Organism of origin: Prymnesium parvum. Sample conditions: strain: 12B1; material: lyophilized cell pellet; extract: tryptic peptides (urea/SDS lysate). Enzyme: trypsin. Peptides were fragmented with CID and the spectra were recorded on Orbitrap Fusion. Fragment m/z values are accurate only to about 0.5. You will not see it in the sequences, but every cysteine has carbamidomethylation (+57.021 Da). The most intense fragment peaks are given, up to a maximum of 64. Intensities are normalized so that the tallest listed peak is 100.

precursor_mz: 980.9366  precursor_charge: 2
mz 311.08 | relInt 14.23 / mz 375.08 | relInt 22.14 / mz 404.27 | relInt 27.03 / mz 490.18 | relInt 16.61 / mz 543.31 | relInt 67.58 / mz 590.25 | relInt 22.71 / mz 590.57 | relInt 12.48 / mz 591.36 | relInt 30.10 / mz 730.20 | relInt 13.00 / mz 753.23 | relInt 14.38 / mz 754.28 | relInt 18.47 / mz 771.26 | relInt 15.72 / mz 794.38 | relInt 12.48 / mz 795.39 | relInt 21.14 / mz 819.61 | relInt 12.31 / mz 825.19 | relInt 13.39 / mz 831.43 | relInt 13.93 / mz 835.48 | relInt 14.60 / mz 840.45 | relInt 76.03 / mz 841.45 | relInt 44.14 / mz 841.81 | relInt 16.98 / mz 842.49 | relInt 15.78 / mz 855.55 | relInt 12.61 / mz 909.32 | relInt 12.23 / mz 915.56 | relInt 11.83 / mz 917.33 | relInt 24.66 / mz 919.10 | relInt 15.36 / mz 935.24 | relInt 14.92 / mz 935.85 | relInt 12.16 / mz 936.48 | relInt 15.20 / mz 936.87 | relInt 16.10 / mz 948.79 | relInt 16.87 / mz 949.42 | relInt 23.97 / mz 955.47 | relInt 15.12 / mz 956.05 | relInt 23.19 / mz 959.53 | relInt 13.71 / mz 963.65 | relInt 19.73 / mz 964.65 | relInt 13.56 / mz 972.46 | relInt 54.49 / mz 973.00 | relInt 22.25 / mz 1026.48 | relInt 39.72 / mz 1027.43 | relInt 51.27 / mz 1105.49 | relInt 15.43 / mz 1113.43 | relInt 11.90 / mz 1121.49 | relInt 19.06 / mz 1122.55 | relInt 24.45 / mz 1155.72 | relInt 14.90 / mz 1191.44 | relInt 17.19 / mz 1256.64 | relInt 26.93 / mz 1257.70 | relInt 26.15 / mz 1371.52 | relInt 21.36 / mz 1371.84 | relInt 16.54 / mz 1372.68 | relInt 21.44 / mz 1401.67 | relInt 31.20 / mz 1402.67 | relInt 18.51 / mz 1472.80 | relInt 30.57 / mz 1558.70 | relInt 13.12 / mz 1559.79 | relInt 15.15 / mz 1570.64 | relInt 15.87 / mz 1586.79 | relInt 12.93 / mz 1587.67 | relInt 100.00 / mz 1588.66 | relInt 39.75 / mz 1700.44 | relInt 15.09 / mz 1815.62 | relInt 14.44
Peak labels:
- 375.08: b3
- 404.27: y4
- 490.18: b4
- 590.25: y5
- 591.36: b5
- 753.23: y6
- 840.45: y7
- 841.45: y7 M+1
- 917.33: b8-H2O
- 935.24: b8
- 1026.48: y8
- 1121.49: b9
- 1191.44: b10-NH3
- 1371.52: b11
- 1586.79: y13
Call: M[Oxidation]NIDTDTQWSYWSGIK [confident, 99%]
Formula: C87H125N21O29S | Theoretical neutral mass: 1959.8673 Da | Intensity explained: 27% | Bonds covered: 8 of 15 | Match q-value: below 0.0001 | Taxon: Prymnesium parvum | Precursor neutral mass: 1959.859 Da | Order taken from the database: M1-I3, D6-Q8, S13-K16